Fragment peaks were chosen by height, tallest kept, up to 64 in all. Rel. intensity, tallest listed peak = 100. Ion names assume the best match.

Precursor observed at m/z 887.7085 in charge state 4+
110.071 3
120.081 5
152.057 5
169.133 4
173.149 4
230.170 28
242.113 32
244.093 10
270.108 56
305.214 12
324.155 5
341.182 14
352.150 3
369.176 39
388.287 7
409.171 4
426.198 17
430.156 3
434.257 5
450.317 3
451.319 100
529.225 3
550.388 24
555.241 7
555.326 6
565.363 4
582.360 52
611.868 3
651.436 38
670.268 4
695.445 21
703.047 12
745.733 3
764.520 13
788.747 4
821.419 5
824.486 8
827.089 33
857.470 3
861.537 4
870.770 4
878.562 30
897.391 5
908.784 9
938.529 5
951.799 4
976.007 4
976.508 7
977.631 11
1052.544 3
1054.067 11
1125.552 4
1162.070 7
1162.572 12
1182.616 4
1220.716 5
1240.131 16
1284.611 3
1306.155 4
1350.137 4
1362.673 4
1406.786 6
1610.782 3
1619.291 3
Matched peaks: intact tag 305.214, b1 434.257, y1 451.319, b4^2 555.326, y2 582.360, b5^2 611.868, y3 695.445, b12^3 703.047, b13^3 745.733, b14^3 788.747, y4 824.486, b15^3 827.089, b16^3 870.770, b17^3 908.784, y5 938.529, b18^3 951.799, y6-17 1052.544, b12^2 1054.067, b14^2 1182.616, b15^2 1240.131, y18^2 1284.611, b17^2 1362.673
Leading candidate: (tmtpro)-EK(tmtpro)NEIQNRLEEDQEDMNELMK(tmtpro)
Probability correct: 99%
Other contenders: none close
Mods: a TMTpro tag on the N-terminus, a TMTpro tag on K2 and a TMTpro tag on K21
Elemental formula: C130[13C]21H250N34[15N]6O52S2
Calculated monoisotopic mass: 3546.8116 Da
Intensity explained: 41%
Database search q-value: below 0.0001
Protein match: Unconventional myosin-XVIIIa (MYO18A, Q92614)
Organism: Homo sapiens
Residues the ladder does not order: K2-N3, Q6-D12

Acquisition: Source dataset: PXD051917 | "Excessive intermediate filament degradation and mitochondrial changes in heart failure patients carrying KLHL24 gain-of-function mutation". Taxonomy: Homo sapiens. The enzyme used for digestion was trypsin. MS2 spectra: HCD, acquired on Orbitrap Exploris 480.